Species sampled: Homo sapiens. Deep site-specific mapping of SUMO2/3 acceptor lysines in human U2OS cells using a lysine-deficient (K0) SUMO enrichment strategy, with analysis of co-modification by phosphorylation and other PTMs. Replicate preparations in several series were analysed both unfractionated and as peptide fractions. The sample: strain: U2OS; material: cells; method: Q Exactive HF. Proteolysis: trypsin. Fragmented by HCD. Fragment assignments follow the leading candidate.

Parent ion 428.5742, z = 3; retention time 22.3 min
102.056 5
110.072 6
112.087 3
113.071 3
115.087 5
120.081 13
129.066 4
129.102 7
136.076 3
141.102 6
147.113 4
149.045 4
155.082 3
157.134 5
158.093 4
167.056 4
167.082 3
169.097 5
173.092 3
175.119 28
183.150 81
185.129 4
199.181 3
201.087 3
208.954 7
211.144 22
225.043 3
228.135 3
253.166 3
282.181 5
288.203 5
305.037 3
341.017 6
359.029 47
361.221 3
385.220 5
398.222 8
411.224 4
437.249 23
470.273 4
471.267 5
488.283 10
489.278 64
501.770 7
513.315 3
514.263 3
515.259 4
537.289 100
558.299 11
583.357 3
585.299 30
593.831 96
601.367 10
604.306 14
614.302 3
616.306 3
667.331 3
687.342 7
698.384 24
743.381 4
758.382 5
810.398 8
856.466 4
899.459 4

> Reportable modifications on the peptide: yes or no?
Yes, this peptide carries deamidation on N7.

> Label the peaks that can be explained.
175.119 [y1 +R], 361.221 [y3 +SV], 489.278 [y4 +Q], 604.306 [y5 +N[Deamidated]], 437.249 [y7++ +LR], 501.770 [y8++ +E], 537.289 [y9++ +A], 593.831 [y10++ +L], 211.144 [b2 +PL], 282.181 [b3 +A], 411.224 [b4 +E], 398.222 [b7++ +LRN[Deamidated]], 158.093 [y1-NH3], 471.267 [y4-H2O], 743.381 [y6-NH3], 856.466 [y7-NH3], 183.150 [a2], 157.134 [LA-CO internal], 173.092 [AE-CO internal], 185.129 [LA internal], 201.087 [AE internal], 385.220 [LRN[Deamidated] internal], 470.273 [AELR internal], 514.263 [ELRN[Deamidated] internal], 102.056 [E immonium], 112.087 [R-NH3 immonium]

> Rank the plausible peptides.
PLAELRN[Deamidated]QSVR [0.99]

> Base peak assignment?
m/z 537.289 = y9++; the last 9 residues (AELRNQSVR), charge 2+.

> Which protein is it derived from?
Protein PML (PML, P29590), residues 165 to 175.